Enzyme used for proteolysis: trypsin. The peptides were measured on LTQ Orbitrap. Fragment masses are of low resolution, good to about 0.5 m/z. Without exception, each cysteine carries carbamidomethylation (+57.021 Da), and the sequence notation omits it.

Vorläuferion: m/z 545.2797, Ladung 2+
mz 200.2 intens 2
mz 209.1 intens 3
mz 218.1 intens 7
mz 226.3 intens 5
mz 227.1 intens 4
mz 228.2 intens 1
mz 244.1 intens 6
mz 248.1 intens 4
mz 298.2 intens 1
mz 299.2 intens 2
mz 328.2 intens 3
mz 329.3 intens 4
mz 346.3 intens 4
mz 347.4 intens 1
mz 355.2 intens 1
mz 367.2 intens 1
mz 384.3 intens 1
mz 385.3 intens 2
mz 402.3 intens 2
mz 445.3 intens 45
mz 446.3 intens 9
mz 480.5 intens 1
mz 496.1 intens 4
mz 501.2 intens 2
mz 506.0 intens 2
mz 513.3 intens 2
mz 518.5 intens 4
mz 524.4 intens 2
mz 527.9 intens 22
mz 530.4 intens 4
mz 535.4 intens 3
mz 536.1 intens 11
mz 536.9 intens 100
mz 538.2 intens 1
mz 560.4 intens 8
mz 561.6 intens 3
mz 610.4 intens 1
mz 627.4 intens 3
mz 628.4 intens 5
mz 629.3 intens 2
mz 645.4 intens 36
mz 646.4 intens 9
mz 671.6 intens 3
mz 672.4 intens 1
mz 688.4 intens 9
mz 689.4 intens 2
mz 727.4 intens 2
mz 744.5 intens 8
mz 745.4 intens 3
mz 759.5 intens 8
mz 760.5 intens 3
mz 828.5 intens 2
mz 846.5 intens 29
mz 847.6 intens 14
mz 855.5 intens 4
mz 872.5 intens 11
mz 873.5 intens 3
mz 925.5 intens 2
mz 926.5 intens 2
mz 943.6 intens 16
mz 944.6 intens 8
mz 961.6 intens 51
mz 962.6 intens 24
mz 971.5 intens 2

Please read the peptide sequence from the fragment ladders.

For the precursor at m/z 545.2797 in charge state 2+, the neutral mass is 1088.545 Da.

We read the y series from the C-terminus, starting from water plus a proton (19.018):
y2 218.1: +199.1 = a gap (could be A + K/Q, in either order)
y3 346.3: +128.2 = K/Q
y4 445.3: +99.0 = V
y5 560.4: +115.1 = D
y6 688.4: +128.0 = K/Q
y7 759.5: +71.1 = A
y8 846.5: +87.0 = S
y9 961.6: +115.1 = D
From the last y ion up to MH+: 128.0 = K/Q

The b ions, taken from the N-terminus, build up from a proton (1.007):
b2 244.1: +243.1 = a gap (could be D + K/Q, or E + N, or G + W, or R + S, in either order)
b4 402.3: +158.2 = a gap (could be A + S, or G + T, in either order)
b5 530.4: +128.1 = K/Q
b6 645.4: +115.0 = D
b7 744.5: +99.1 = V
b8 872.5: +128.0 = K/Q
b9 943.6: +71.1 = A
What is left from the last b ion to MH+ less water: 127.9 = K/Q

The peptide assignment is KDSAQDVQAK, for which the calculated mass is 1088.546 Da. The ladders do not distinguish K from Q.

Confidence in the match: confident
Fragment assignments:
mz,ion
218.1,y2
226.3,b2-H2O
244.1,b2
329.3,y3-NH3
346.3,y3
402.3,b4
445.3,y4
446.3,y4 M+1
513.3,b5-NH3
530.4,b5
536.1,prec-H2O++
560.4,y5
627.4,b6-H2O
628.4,b6-NH3
629.3,b6-NH3 M+1
645.4,b6
646.4,b6 M+1
688.4,y6
689.4,y6 M+1
744.5,b7
745.4,b7 M+1
759.5,y7
760.5,y7 M+1
828.5,y8-H2O
846.5,y8
847.6,y8 M+1
855.5,b8-NH3
872.5,b8
873.5,b8 M+1
925.5,b9-H2O
943.6,b9
961.6,y9
962.6,y9 M+1